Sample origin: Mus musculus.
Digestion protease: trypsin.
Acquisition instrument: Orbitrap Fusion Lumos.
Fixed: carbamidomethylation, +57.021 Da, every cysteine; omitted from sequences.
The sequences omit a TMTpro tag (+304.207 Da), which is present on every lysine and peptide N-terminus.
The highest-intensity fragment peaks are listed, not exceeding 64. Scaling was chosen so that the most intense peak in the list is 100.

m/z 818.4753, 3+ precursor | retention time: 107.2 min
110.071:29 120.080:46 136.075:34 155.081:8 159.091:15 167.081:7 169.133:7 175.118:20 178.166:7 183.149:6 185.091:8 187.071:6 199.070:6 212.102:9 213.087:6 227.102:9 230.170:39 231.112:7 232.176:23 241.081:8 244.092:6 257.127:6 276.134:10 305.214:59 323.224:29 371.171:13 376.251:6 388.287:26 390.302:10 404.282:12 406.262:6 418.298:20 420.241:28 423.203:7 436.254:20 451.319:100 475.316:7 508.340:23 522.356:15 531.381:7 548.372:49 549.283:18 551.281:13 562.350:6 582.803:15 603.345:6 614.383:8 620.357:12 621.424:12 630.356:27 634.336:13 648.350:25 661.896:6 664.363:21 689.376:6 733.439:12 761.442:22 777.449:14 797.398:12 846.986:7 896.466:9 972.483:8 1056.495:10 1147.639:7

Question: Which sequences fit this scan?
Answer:
  DEVIKELQEFYK (prob. 99%)

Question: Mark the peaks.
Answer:
imm F: 120.08
imm Y: 136.08
intact tag: 305.21
b1: 420.24
y1: 451.32
b2: 549.28
y2: 614.38
a3: 620.36
b3: 648.35
b6(2+): 661.90
a4: 733.44
b4: 761.44
b9(2+): 846.99

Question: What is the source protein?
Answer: CD9 antigen (Cd9, P40240), residues 113 to 124.

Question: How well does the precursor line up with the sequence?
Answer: m/z (calc) = 818.4751; error = +0.2 ppm.